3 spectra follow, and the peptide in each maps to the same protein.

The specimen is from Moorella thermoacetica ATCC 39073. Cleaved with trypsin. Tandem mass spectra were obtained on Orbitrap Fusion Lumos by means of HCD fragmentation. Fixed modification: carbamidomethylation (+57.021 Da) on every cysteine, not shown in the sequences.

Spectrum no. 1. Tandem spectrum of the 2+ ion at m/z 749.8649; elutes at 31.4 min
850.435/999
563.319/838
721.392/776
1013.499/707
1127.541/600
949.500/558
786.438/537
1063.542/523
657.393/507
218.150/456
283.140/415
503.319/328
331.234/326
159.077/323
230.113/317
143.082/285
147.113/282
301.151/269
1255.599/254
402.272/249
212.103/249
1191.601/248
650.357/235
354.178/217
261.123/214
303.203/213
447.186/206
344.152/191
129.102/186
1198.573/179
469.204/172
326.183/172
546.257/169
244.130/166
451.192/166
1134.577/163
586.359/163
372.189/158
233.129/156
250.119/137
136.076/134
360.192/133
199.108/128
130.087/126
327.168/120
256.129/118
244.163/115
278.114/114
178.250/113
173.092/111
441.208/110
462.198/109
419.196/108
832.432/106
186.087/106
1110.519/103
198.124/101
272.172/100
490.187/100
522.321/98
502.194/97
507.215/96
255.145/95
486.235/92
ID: AATGANYEAM[+15.9949]TALAK
Match probability: 99%
Peak labels:
850.435  y8
721.392  y7
1013.499  y9
1127.541  y10
949.500  y9-CH4SO
786.438  y8-CH4SO
1063.542  y10-CH4SO
657.393  y7-CH4SO
218.150  y2
283.140  b4-H2O
503.319  y5
331.234  y3
159.077  internal TG
230.113  internal ATG
143.082  b2
147.113  y1
301.151  b4
1255.599  y12
402.272  y4
212.103  internal ATG-H2O
1191.601  y12-CH4SO
650.357  y6
354.178  b5-H2O
129.102  y1-H2O
1198.573  y11
469.204  b6-NH3
244.130  b3
1134.577  y11-CH4SO
586.359  y6-CH4SO
372.189  b5
250.119  internal NY-CO
136.076  immonium Y
130.087  y1-NH3
278.114  internal NY
173.092  internal AT
832.432  y8-H2O
186.087  internal AN
1110.519  y10-NH3
486.235  b6

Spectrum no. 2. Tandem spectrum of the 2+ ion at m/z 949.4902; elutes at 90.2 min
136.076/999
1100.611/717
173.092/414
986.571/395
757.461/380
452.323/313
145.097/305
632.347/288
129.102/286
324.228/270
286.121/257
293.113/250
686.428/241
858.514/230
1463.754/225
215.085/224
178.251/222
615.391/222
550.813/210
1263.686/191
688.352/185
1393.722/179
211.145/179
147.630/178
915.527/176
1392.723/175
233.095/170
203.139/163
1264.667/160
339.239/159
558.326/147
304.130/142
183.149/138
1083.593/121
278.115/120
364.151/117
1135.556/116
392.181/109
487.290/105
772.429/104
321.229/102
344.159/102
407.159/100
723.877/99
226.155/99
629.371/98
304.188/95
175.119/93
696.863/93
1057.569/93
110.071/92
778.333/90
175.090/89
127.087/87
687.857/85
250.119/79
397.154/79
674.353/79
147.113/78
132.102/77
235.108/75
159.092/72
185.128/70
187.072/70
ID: KPLLYAATGANYEAMTAL
Match probability: 99%
Peak labels:
136.076  immonium Y
1100.611  b11
173.092  internal AT
986.571  b10
757.461  b7
452.323  b4
145.097  internal AT-CO
632.347  b12++
324.228  internal PLL
293.113  internal YE
686.428  b6
858.514  b8
1463.754  b14
215.085  internal MT-H2O
615.391  b5
550.813  b11++
1263.686  b12
688.352  b13-NH3++
1393.722  b13 M+1
211.145  internal PL
915.527  b9
1392.723  b13
233.095  internal MT
203.139  y2
339.239  b3
558.326  internal PLLYA
183.149  internal PL-CO
1083.593  b11-NH3
278.115  internal NY
364.151  internal YEA
487.290  internal PLLY
321.229  b3-H2O
344.159  internal TGAN
407.159  internal NYE
723.877  b14-NH3++
226.155  b2
629.371  internal PLLYAA
304.188  y3
696.863  b13++
687.857  b13-H2O++
250.119  internal NY-CO
132.102  y1
235.108  internal YA
185.128  y2-H2O

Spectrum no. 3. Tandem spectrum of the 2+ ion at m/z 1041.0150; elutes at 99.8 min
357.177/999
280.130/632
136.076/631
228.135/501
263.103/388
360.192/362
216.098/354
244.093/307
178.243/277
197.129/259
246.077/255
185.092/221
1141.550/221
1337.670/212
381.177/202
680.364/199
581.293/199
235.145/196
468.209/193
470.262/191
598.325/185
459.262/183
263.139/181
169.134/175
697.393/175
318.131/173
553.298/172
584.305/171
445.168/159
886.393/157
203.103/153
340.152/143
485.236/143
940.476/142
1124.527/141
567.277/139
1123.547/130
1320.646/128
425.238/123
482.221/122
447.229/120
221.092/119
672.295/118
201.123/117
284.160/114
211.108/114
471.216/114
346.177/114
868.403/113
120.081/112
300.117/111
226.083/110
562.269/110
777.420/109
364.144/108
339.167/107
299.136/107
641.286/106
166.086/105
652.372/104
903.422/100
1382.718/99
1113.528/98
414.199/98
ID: LNEIGAVNENSPVYVTTNF
Match probability: 99%
Peak labels:
357.177  b3
280.130  y2
136.076  immonium Y
228.135  b2
263.103  y2-NH3
360.192  internal PVY
216.098  internal TN
244.093  internal NE
197.129  internal PV
185.092  internal SP
1141.550  b11
1337.670  b13
381.177  y3
680.364  b7-NH3
581.293  y5
235.145  internal VY-CO
470.262  b4
598.325  b6
459.262  internal PVYV
263.139  internal VY
169.134  internal PV-CO
697.393  b7
445.168  internal NENS
203.103  internal TT
340.152  b3-NH3
940.476  b9
1124.527  b11-NH3
1123.547  b11-H2O
1320.646  b13-NH3
482.221  y4
201.123  internal VT
284.160  internal SPV
211.108  b2-NH3
120.081  immonium F
226.083  internal NE-H2O
339.167  b3-H2O
299.136  internal NSP
166.086  y1
414.199  internal NEIG

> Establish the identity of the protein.
Corrinoid/iron-sulfur protein large subunit (acsC, Q07340).

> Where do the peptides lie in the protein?
KPLLYAATGANYEAMTAL (179-196), AATGANYEAMTALAK (184-198), LNEIGAVNENSPVYVTTNF (325-343).

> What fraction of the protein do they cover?
They cover 39 of 446 residues (9%).